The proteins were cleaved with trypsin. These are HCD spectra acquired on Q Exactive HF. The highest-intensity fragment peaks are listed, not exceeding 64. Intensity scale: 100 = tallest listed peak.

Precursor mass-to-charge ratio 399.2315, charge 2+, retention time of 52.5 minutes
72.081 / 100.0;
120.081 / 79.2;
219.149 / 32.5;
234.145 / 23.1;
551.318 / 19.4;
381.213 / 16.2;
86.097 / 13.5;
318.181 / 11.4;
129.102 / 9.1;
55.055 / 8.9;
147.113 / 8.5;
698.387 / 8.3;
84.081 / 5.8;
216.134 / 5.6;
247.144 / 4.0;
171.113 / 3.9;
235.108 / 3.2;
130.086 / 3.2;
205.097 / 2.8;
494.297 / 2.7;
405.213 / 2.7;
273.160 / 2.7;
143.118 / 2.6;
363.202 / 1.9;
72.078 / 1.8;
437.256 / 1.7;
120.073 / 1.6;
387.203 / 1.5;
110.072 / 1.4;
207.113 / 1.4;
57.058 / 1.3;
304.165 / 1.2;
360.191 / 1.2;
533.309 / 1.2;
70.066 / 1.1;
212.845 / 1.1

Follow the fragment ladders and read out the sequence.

The precursor, m/z 399.2315 with charge state 2+, has neutral mass 796.448 Da.

y series, read from the C-terminus, starting from water plus a proton (19.018):
y1 147.113: +128.095 = K
y2 234.145: +87.032 = S
y3 381.213: +147.068 = F
y4 494.297: +113.084 = L/I
y5 551.318: +57.021 = G
y6 698.387: +147.069 = F
Delta mass, final y ion to intact peptide (MH+): 99.07 = V

b series read N-terminus first; origin at a proton (1.007):
b2 247.144: +246.137 = perhaps F + V (order unknown)
b3 304.165: +57.021 = G

We match the spectrum to VFGLFSK, calculated mass 796.448 Da. The masses do not tell L from I, so that choice is not read from the ladders.

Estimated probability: 0.99
Peak labels:
* 72.08 = Imm-V
* 84.08 = Imm-K-NH3
* 86.10 = Imm-L/I
* 120.08 = Imm-F
* 129.10 = y1-H2O
* 130.09 = y1-NH3
* 143.12 = int. GL-CO
* 147.11 = y1
* 171.11 = int. GL
* 205.10 = int. FG
* 207.11 = int. FS-CO
* 216.13 = y2-H2O
* 219.15 = a2
* 234.15 = y2
* 235.11 = int. FS
* 247.14 = b2
* 304.17 = b3
* 318.18 = int. FGL
* 363.20 = y3-H2O
* 381.21 = y3
* 405.21 = int. GLFS
* 494.30 = y4
* 533.31 = y5-H2O
* 551.32 = y5
* 698.39 = y6